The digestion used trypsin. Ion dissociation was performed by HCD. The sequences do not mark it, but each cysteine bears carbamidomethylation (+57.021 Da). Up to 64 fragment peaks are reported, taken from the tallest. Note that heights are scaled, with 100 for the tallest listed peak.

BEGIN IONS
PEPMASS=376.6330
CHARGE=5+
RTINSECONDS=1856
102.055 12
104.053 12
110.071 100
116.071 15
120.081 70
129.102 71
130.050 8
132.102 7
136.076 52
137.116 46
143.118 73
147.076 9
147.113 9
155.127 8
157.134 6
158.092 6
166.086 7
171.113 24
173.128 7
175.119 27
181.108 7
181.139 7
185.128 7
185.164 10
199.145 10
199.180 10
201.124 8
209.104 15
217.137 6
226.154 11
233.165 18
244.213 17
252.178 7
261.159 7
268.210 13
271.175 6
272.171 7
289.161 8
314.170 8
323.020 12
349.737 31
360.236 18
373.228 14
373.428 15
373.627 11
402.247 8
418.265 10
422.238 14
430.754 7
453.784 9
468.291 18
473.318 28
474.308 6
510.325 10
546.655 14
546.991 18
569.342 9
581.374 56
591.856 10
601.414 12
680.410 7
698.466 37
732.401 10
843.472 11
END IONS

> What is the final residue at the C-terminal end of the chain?
Arginine, written R.

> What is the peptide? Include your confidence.
KLDRLAYIAHPKLGKR
Estimated probability: 99%

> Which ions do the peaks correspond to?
{"y1 +R": 175.12, "y3 +GK": 360.24, "y4 +L": 473.32, "y5 +K": 601.41, "y6 +P": 698.47, "y6++": 349.74, "y7++ +H": 418.27, "y8++ +A": 453.78, "y9++ +I": 510.33, "y10++ +Y": 591.86, "y14+++": 546.66, "b7++": 430.75, "y1-NH3": 158.09, "b6-NH3": 680.41, "b7-NH3": 843.47, "b7-NH3++": 422.24, "precursor-NH3^5": 373.23, "immonium H": 110.07, "immonium Y": 136.08, "precursor-NH3^5 isotope": 373.43, "precursor-NH3^5 2nd isotope": 373.63, "y14+++ isotope": 546.99}

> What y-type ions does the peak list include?
y1, y3, y4, y5, y6, y7, y8, y9, y10 and y14.

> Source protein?
Large ribosomal subunit protein eL29 (RPL29, P47914), residues 92 to 107.

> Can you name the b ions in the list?
b7.